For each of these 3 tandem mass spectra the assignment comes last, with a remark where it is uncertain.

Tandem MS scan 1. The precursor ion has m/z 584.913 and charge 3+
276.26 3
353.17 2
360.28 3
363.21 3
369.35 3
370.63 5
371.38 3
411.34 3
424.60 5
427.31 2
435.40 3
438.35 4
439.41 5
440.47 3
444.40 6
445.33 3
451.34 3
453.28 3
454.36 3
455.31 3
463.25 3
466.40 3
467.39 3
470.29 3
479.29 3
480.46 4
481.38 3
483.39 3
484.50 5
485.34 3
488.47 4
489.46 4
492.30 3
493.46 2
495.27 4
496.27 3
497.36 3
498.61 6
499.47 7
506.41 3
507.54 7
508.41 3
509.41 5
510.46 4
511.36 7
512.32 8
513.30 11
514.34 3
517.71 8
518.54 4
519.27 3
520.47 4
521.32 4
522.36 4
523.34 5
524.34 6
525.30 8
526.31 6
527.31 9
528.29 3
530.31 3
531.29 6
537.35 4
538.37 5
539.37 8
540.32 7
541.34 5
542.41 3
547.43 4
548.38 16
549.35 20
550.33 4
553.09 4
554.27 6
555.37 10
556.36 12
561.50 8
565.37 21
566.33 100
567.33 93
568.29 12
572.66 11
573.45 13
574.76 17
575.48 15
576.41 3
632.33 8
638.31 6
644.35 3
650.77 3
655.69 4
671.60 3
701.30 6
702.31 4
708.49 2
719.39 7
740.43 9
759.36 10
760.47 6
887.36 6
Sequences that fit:
1. EM(ox)QNLSFQDC(cam)YSSK: 90%
PTMs: oxidation on M2 and carbamidomethylation on C10 | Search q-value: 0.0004
Fragment assignments: 519.27 b4 | 555.37 b9^2 | 632.33 b5 | 644.35 y5 | 719.39 b6 | 759.36 y6 | 887.36 y7

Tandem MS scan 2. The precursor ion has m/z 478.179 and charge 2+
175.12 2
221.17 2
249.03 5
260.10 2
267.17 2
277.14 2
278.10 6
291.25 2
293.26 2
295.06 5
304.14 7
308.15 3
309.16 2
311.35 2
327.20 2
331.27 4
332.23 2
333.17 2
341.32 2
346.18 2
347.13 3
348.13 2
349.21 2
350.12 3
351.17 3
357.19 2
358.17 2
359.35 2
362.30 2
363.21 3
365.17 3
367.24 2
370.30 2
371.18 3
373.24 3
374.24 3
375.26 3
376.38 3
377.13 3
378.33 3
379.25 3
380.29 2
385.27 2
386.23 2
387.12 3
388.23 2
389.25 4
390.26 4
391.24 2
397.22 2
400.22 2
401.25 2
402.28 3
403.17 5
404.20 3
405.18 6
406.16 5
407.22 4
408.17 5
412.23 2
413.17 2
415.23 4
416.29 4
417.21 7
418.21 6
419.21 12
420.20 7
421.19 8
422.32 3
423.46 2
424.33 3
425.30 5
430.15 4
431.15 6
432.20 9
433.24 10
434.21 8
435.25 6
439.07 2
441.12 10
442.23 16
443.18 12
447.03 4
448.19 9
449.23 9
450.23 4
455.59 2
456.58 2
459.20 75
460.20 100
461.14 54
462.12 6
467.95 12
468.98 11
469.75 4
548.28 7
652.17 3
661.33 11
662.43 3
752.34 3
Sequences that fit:
1. (ac)-M(ox)AEM(ox)DER: 90%
PTMs: acetylation on the N-terminus, oxidation on M1 and oxidation on M4 | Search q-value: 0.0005
Fragment assignments: 304.14 y2 | 390.26 b3 | 419.21 y3 | 652.17 b5

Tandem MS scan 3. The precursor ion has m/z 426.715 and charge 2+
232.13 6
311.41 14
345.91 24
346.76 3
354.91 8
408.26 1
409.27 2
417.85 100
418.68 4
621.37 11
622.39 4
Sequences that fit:
1. SSVM(ox)SLGR: 60%
Fragment assignments: 232.13 y2 | 417.85 parent-H2O^2 | 621.37 b6 | 622.39 b6 iso1

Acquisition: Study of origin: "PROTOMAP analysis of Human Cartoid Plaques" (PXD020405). This one is from Homo sapiens. Digestion protease: trypsin. Tandem mass spectra were obtained by CID. The fragment scans are low resolution (about ±0.5 m/z).